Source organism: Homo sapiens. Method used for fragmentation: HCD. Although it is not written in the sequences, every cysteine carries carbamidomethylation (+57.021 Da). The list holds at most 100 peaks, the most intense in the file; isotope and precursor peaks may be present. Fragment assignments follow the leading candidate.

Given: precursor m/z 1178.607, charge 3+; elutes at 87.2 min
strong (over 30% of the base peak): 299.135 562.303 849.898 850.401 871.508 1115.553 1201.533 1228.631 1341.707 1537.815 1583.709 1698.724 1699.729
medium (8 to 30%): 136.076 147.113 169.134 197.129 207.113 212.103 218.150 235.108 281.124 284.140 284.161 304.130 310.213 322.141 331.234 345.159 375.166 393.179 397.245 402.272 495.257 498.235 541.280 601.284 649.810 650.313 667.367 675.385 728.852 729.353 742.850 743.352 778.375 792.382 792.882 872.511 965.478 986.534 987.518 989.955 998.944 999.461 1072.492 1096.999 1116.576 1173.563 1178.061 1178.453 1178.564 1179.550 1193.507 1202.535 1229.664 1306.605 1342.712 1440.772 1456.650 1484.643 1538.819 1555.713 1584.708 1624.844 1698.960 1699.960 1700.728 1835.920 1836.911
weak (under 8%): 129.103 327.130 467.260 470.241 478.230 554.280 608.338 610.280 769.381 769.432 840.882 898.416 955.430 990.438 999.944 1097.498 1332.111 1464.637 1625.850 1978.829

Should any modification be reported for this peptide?
No modification to report.

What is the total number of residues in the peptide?
Residue count: 32.

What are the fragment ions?
147.113 y1 +K; 218.150 y2 +A; 331.234 y3 +L; 402.272 y4 +A; 562.303 y5 +C; 675.385 y6 +L; 871.508 y8 +PV; 986.534 y9 +D; 769.432 y14^2+; 235.108 b2 +AY; 322.141 b3 +S; 393.179 b4 +A; 601.284 b11^2+; 649.810 b12^2+ +P; 742.850 b13^2+ +W; 792.382 b14^2+ +V; 849.898 b15^2+ +D; 898.416 b16^2+ +P; 129.103 y1-18; 304.130 b3-18; 375.166 b4-18; 989.955 b18-18^2+; 990.438 b18-17^2+; 207.113 a2; 281.124 internal PNS-18; 284.161 internal SPV; 299.135 internal PNS; 310.213 internal PVL; 327.130 internal DPN; 345.159 internal LCA; 397.245 internal SPVL; 470.241 internal PVLC; 495.257 internal PNSPV; 498.235 internal PWVD; 541.280 internal PVLCA; 608.338 internal PNSPVL; 667.367 internal PVLLED; 136.076 immonium Y; 650.313 b12^2+ iso1; 743.352 b13^2+ iso1; 792.882 b14^2+ iso1; 850.401 b15^2+ iso1; 872.511 y8 iso1

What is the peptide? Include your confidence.
AYSALGSHREEPWVDPNSPVLLEDPVLCALAK (prob. 90%)

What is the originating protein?
Aldo-keto reductase family 1 member C1 (AKR1C1, Q04828), residues 215 to 246 (other genes whose proteins hold it: 1).

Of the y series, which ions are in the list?
y1, y2, y3, y4, y5, y6, y8, y9 and y14.